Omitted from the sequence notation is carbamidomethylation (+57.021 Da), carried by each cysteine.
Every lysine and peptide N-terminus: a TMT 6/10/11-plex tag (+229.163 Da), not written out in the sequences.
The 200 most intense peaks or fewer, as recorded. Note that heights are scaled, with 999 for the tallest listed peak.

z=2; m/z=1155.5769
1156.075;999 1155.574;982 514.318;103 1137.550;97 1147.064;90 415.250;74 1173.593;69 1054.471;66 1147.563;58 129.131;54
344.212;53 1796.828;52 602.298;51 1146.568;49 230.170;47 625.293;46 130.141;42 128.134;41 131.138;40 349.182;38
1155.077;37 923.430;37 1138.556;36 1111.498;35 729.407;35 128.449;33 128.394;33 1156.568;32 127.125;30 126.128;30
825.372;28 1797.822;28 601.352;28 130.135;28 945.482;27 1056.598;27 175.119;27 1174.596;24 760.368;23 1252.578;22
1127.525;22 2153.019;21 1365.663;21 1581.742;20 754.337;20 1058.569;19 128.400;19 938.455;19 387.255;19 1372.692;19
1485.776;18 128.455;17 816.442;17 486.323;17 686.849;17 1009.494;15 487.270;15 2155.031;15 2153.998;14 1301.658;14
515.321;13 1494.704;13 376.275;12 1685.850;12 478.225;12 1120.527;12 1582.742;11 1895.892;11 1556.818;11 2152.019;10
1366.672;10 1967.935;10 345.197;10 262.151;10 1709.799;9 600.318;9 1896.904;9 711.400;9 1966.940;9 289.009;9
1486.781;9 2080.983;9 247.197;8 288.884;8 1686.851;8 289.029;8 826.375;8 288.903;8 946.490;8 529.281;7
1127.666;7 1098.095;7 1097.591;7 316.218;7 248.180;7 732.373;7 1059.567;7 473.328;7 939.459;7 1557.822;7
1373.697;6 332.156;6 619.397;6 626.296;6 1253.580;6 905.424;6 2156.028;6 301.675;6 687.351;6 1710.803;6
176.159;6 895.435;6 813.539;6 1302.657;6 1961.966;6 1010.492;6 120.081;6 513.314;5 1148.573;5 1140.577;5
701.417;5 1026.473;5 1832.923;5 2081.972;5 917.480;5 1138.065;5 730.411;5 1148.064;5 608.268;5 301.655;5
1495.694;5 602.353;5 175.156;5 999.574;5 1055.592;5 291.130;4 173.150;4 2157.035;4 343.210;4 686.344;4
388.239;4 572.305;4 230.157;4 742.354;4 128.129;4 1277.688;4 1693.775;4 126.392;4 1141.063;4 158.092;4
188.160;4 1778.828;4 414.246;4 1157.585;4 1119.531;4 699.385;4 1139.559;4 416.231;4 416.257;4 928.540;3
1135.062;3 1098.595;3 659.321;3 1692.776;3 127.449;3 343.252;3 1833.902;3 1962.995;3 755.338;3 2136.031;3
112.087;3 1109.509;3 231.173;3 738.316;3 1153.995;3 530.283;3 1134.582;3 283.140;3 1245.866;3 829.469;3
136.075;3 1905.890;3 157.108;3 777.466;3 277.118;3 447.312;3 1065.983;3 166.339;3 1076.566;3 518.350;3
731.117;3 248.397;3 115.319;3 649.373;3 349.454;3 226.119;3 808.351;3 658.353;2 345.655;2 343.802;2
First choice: NAVSQSELDQALAEFESSR
Est. probability: 99%
Not ruled out: none
Theoretical neutral mass: 2309.1338 Da | Share of listed intensity explained: 81% | Cleavages seen: 18 of 18 | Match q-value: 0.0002 | Precursor neutral mass: 2309.139 Da | Order not shown by the fragments: none
Interpreted peaks: 112.087 -> imm(R-NH3), 120.081 -> imm(F), 126.128 -> tag reporter, 127.125 -> tag reporter, 128.129 -> tag reporter, 128.134 -> tag reporter, 129.131 -> tag reporter, 130.135 -> tag reporter, 130.141 -> tag reporter, 131.138 -> tag reporter, 157.108 -> y1-H2O, 158.092 -> y1-NH3, 175.119 -> y1, 230.170 -> intact tag, 231.173 -> intact tag 13C, 262.151 -> y2, 277.118 -> EF internal, 316.218 -> a1, 332.156 -> y3-NH3, 344.212 -> b1, 349.182 -> y3, 387.255 -> a2, 415.250 -> b2, 416.257 -> b2 13C, 478.225 -> y4, 486.323 -> a3, 514.318 -> b3, 515.321 -> b3 13C, 601.352 -> b4, 602.353 -> b4 13C, 608.268 -> y5-NH3, 625.293 -> y5, 626.296 -> y5 13C, 701.417 -> a5, 711.400 -> b5-H2O, 729.407 -> b5, 730.411 -> b5 13C, 754.337 -> y6, 755.338 -> y6 13C, 808.351 -> y7-NH3, 816.442 -> b6, 825.372 -> y7, 826.375 -> y7 13C, 938.455 -> y8, 939.459 -> y8 13C, 945.482 -> b7, 946.490 -> b7 13C, 1009.494 -> y9, 1010.492 -> y9 13C, 1058.569 -> b8, 1059.567 -> b8 13C, 1120.527 -> y10-NH3, 1137.550 -> y10, 1138.556 -> y10 13C, 1139.559 -> y10 13C2, 1146.568 -> precursor-H2O^2, 1147.064 -> precursor-NH3^2, 1147.563 -> precursor-NH3^2 13C, 1148.064 -> precursor-NH3^2 13C2, 1148.573 -> precursor-NH3^2 13C3, 1155.574 -> precursor^2, 1156.075 -> precursor^2 13C, 1156.568 -> precursor^2 13C2, 1173.593 -> b9, 1174.596 -> b9 13C, 1252.578 -> y11, 1253.580 -> y11 13C, 1301.658 -> b10, 1302.657 -> b10 13C, 1365.663 -> y12, 1366.672 -> y12 13C, 1372.692 -> b11, 1373.697 -> b11 13C, 1485.776 -> b12, 1486.781 -> b12 13C, 1494.704 -> y13, 1556.818 -> b13, 1557.822 -> b13 13C, 1581.742 -> y14, 1582.742 -> y14 13C, 1685.850 -> b14, 1686.851 -> b14 13C, 1692.776 -> y15-NH3, 1693.775 -> y15-NH3 13C, 1709.799 -> y15, 1710.803 -> y15 13C, 1778.828 -> y16-H2O, 1796.828 -> y16, 1797.822 -> y16 13C, 1832.923 -> b15, 1895.892 -> y17, 1896.904 -> y17 13C, 1961.966 -> b16, 1966.940 -> y18, 1967.935 -> y18 13C, 2136.031 -> b18

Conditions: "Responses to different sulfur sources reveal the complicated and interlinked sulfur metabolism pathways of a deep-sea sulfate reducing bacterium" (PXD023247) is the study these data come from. Biological source: Oceanidesulfovibrio marinus. Recorded for this sample: run type: fraction series; strain: CS1; material: cells. Digestion enzyme: trypsin. Setup: Q Exactive Plus, HCD.